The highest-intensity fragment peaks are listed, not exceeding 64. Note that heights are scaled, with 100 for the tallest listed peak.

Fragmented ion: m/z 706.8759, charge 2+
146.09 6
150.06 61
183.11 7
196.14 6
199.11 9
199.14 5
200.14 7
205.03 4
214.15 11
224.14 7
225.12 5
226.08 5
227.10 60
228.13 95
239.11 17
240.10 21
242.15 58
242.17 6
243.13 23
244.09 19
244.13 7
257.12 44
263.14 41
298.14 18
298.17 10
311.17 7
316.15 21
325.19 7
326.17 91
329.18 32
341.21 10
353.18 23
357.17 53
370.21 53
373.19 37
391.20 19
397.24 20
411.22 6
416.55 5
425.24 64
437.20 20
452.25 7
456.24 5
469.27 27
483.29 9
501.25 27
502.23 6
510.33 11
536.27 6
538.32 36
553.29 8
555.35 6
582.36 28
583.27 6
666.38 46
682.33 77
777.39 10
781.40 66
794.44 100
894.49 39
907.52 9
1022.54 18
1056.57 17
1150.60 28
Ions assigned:
y1: 150.06
y2: 263.14
y3: 391.20
y9: 1056.57
b3: 228.13
b4: 357.17
b6: 583.27
b7: 682.33
b8: 781.40
b9: 894.49
b10: 1022.54
b11: 1150.60
y3-H2O: 373.19
y4-H2O: 501.25
y4-NH3: 502.23
a3: 200.14
a4: 329.18
internal-PEV: 326.17
internal-VLQ: 341.21
internal-LQQ: 370.21
internal-PEVV: 425.24
internal-VLQQ: 469.27
internal-LQQL: 483.29
internal-PEVVL: 538.32
internal-PEVVLQ: 666.38
First choice: GGLEPEVVLQQLM [0.99]
Mods: none; Calculated mass: 1411.7381 Da; Mass error: -0.6 ppm; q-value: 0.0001; Protein's organism: Homo sapiens; Residues the ladder does not order: G1-L3, P5-E6

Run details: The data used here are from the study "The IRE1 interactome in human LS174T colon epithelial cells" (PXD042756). The sample was prepared from Homo sapiens. Affinity purification mass spectrometry in LS174T colon epithelial cells compared interaction partners of FLAG-tagged IRE1beta and IRE1alpha against empty-vector control cells. Transgene expression was induced with doxycycline, with three pulldown repeats per condition. The sample: strain: LS174T; material: colon epithelial cell line. Digestion of the proteins employed trypsin. MS used: Q Exactive. Fragment peaks have been charge-reduced to 1+ wherever their charge could be determined.